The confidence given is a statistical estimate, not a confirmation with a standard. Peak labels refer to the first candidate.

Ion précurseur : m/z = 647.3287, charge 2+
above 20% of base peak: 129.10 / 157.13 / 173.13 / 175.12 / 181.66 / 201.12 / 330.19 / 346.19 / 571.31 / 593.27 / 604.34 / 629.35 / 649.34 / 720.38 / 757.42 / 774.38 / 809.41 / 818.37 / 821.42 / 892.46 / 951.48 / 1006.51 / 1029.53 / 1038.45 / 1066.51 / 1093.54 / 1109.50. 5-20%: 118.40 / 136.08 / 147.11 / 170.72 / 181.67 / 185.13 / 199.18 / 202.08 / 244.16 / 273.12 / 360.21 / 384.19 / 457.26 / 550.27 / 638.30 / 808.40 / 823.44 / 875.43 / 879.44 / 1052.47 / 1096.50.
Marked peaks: 175.12 y1+ | 550.27 y4+ | 649.34 y5+ | 720.38 y6+ | 821.42 y7+ | 892.46 y8+ | 1006.51 y9+ | 1093.54 y10+ | 201.12 b2+ | 273.12 y2-NH3+ | 757.42 y7-CH4SO+ | 875.43 y8-NH3+ | 384.19 b4-H2O+ | 173.13 a2+
Peptide candidates:
1. TVSNATAVM(ox)IDR, 0.99
Chemical formula: C52H92N16O20S; Calculated monoisotopic mass: 1292.6395 Da; Explained intensity: 34%; Bonds covered: 8 of 11; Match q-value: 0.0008; Taxon: Mycobacterium tuberculosis; Order not shown by the fragments: T1-V2, M9-D11

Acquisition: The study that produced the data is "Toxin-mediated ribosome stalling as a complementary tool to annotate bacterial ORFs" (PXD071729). Derived from Mycobacterium tuberculosis H37Rv. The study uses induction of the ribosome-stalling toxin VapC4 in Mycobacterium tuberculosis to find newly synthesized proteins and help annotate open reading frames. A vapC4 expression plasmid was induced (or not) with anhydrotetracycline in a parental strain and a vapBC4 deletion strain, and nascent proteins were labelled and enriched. Proteins were proteolysed with trypsin. The instrument in this experiment was Orbitrap Eclipse.